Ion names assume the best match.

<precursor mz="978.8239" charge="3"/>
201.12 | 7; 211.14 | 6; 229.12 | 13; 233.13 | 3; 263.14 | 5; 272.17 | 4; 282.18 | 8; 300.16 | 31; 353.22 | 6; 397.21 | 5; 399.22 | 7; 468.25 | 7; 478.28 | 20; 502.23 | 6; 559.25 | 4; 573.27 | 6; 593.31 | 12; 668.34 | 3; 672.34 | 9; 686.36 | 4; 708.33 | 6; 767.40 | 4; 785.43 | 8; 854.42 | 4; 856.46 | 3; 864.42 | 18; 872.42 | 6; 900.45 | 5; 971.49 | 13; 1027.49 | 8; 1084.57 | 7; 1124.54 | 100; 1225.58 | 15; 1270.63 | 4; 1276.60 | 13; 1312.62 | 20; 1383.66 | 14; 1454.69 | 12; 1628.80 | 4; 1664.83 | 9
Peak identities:
y4: 478.28
y5: 593.31
y6: 708.33
y8: 864.42
y9: 1027.49
y10: 1124.54
y11: 1225.58
y12: 1312.62
y13: 1383.66
y14: 1454.69
y16: 1664.83
b2: 229.12
b3: 300.16
b4: 399.22
b5: 559.25
b6: 672.34
b7: 785.43
b8: 900.45
b9: 971.49
b10: 1084.57
b12: 1270.63
a2: 201.12
int PI: 211.14
int PIA: 282.18
int PIAA: 353.22
int LADP: 397.21
int C[Carbamidomethyl]LLD: 502.23
Likeliest peptide: DLAVC[Carbamidomethyl]LLDALADPIAASTPYGVDDGVFR (99%)
PTMs: carbamidomethylation on C5
Elemental formula: C130H204N32O43S
Calculated monoisotopic mass: 2933.4481 Da
Protein match: Type II toxin-antitoxin system RelE/ParE family toxin (SRIMR7_23420, A0ABY3Z563)
Location: 25-52
Taxon: Streptomyces rimosus
Observed mass: 2933.450 Da

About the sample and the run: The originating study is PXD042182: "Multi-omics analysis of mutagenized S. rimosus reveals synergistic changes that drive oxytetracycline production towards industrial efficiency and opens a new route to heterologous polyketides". Sample from Streptomyces rimosus subsp. rimosus. The peptides result from digestion with trypsin. The instrument in this experiment was Q Exactive HF. Peaks come from MaxQuant's processed lists, in which most multiply charged fragments are given as 1+.